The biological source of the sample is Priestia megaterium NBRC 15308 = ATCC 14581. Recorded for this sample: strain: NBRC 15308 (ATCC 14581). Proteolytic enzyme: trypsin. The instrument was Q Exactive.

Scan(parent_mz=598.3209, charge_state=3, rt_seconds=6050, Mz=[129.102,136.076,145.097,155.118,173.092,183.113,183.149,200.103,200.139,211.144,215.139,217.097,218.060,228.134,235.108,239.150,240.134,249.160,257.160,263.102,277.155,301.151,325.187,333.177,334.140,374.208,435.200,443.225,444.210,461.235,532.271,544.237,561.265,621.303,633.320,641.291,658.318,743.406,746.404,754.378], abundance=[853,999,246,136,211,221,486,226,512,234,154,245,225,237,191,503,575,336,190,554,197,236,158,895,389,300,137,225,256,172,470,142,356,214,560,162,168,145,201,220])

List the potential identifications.
FDALNPIYIITAQKGE (prob. 99%)

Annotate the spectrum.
[(136.076, "Y immonium"), (145.097, "int(TA-CO)"), (173.092, "int(TA)"), (183.149, "int(PI-CO)"), (200.103, "int(AQ)"), (200.139, "int(LN-CO)"), (211.144, "int(PI)"), (215.139, "int(IT)"), (228.134, "int(LN)"), (235.108, "a2+"), (249.160, "int(IY-CO)"), (257.160, "int(QK)"), (263.102, "b2+"), (277.155, "int(IY)"), (301.151, "int(TAQ)"), (325.187, "int(LNP)"), (333.177, "y3+"), (334.140, "b3+"), (374.208, "int(PIY)"), (443.225, "y4-H2O+"), (444.210, "y4-NH3+"), (461.235, "y4+"), (532.271, "y5+"), (544.237, "b5-NH3+"), (561.265, "b5+"), (633.320, "y6+"), (641.291, "b6-NH3+"), (658.318, "b6+"), (746.404, "y7+"), (754.378, "b7-NH3+")]

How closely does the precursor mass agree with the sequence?
+0.1 ppm, based on a calculated m/z of 598.3208.